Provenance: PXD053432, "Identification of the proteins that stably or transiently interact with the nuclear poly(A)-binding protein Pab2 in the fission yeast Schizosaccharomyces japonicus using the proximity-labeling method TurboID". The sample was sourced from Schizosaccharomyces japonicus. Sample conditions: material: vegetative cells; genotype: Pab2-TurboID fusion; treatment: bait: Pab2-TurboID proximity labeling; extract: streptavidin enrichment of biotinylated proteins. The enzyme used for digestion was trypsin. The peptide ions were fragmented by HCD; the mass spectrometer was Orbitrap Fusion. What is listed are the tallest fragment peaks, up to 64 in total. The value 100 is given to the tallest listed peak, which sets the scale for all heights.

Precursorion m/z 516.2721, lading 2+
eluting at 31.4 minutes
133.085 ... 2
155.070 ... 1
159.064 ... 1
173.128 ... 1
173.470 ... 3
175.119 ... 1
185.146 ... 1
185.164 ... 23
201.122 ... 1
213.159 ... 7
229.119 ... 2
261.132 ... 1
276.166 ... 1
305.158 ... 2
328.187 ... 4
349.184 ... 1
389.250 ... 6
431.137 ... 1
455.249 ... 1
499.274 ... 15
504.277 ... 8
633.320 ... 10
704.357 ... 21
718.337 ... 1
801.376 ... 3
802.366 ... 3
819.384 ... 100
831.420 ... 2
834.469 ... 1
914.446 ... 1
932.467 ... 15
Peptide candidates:
1. VLDAEDLTR (confidence 99%)
PTMs: none; Theoretical neutral mass: 1030.5295 Da; Explained intensity: 84%; Bonds covered: 8 of 8; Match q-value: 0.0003; From protein: EF-1 alpha binding zinc finger protein Zpr1 (zpr1, B6K2J0); Location: 308-316
Fragment annotation: y1 at 175.119 | a2 at 185.164 | int(LD-CO) at 201.122 | b2 at 213.159 | int(LD) at 229.119 | y2 at 276.166 | b3 at 328.187 | y3 at 389.250 | int(DAED) at 431.137 | y4 at 504.277 | y5 at 633.320 | y6 at 704.357 | y7-H2O at 801.376 | y7 at 819.384 | y8 at 932.467